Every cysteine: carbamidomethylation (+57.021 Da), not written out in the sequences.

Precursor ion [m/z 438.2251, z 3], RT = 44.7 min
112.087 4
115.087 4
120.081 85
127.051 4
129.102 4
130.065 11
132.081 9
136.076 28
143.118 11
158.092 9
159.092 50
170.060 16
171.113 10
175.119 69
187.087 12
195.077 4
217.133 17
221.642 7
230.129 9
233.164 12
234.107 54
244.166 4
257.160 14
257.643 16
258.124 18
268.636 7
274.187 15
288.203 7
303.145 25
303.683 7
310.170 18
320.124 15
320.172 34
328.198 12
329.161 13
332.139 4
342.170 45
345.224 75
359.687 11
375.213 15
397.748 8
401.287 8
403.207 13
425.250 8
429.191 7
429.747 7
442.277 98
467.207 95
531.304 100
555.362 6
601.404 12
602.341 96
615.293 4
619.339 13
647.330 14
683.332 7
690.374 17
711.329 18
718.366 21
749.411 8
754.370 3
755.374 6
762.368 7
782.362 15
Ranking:
#1 YRM(+15.99)PFAWAVR [99%]
Modified residues: oxidation on M3; Formula: C62H89N17O13S; Calculated monoisotopic mass: 1311.6546 Da; Error: -0.9 ppm; Explained intensity: 68%; Bond coverage: 8 of 9; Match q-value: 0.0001; Protein: Dedicator of cytokinesis protein 10 (DOCK10, Q96BY6); Location: 553-562; Taxon: Homo sapiens; Precursor neutral mass: 1311.653 Da; Order not fixed by the main ion series: Y1-R2
Marked peaks: 531.304 [y4] | 602.341 [y5] | 467.207 [b3] | 120.081 [F immonium] | 345.224 [y3] | 175.119 [y1] | 234.107 [b3²⁺] | 159.092 [W immonium] | 320.172 [b2] | 136.076 [Y immonium] | 303.145 [b2-NH3] | 718.366 [b6-CH4SO] | 711.329 [b5] | 258.124 [internal-AW] | 257.643 [y4-NH3²⁺] | 274.187 [y2] | 782.362 [b6] | 257.160 [y2-NH3] | 647.330 [b5-CH4SO] | 403.207 [b3-CH4SO] | 329.161 [internal-AWA] | 328.198 [y3-NH3] | 143.118 [internal-AV-CO] | 171.113 [internal-AV] | 158.092 [y1-NH3] | 230.129 [internal-AW-CO] | 749.411 [y6] | 683.332 [a5] | 112.087 [R-NH3 immonium] | 754.370 [a6]

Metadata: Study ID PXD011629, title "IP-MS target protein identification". Sample conditions: material: SDS-PAGE gel band of immunoprecipitate; treatment: immunoprecipitation with monoclonal antibody; extract: antibody pull-down, in-gel digest. The digesting enzyme was trypsin. Fragmentation technique: HCD.